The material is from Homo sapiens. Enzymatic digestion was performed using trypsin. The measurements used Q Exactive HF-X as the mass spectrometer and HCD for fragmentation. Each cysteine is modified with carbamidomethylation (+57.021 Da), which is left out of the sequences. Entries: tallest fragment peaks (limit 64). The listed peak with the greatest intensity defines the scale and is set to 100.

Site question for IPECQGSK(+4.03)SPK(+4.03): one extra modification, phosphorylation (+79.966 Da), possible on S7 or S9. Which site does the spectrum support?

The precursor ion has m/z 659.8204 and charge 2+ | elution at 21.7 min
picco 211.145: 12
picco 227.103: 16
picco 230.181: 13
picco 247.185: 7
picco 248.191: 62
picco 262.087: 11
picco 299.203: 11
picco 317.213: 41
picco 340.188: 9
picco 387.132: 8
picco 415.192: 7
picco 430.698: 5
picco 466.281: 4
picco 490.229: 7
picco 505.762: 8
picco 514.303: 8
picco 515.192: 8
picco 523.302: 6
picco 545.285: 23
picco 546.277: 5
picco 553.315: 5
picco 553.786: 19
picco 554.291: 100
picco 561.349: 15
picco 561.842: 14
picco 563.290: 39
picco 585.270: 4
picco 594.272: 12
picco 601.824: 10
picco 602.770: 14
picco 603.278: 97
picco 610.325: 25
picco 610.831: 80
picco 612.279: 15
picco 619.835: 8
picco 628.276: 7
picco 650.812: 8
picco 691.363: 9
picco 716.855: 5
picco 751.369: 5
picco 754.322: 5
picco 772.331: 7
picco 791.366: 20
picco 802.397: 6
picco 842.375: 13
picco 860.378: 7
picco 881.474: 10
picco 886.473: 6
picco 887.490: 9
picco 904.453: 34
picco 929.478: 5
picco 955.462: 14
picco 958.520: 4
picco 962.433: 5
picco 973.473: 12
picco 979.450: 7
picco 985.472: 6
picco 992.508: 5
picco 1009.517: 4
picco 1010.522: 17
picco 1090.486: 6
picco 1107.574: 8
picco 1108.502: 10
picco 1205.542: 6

The modified residue is S9: IPECQGSK(+4.03)S(+79.97)PK(+4.03). What is seen for y(3) at 415.192, b(7) at 772.331 and b(8) at 904.453 fits S9 and does not fit S7.

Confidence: 0.99
Peak identities: 211.145 is b(2), 227.103 is internal PE, 230.181 is y(2)-H2O, 248.191 is y(2), 317.213 is y(3)-H3PO4, 340.188 is b(3), 387.132 is internal PEC, 415.192 is y(3), 490.229 is y(8)^2+, 505.762 is y(9)-H3PO4^2+, 515.192 is internal PECQ, 554.291 is y(10)-H3PO4^2+, 594.272 is y(10)-H2O^2+, 603.278 is y(10)^2+, 610.831 is p-H3PO4^2+, 628.276 is b(5), 650.812 is p-H2O^2+, 691.363 is y(6), 754.322 is b(7)-H2O, 772.331 is b(7), 802.397 is y(7)-NH3, 881.474 is y(8)-H3PO4, 904.453 is b(8), 962.433 is y(8)-NH3, 973.473 is b(9)-H3PO4, 979.450 is y(8), 1010.522 is y(9)-H3PO4, 1090.486 is y(9)-H2O, 1107.574 is y(10)-H3PO4, 1108.502 is y(9), 1205.542 is y(10)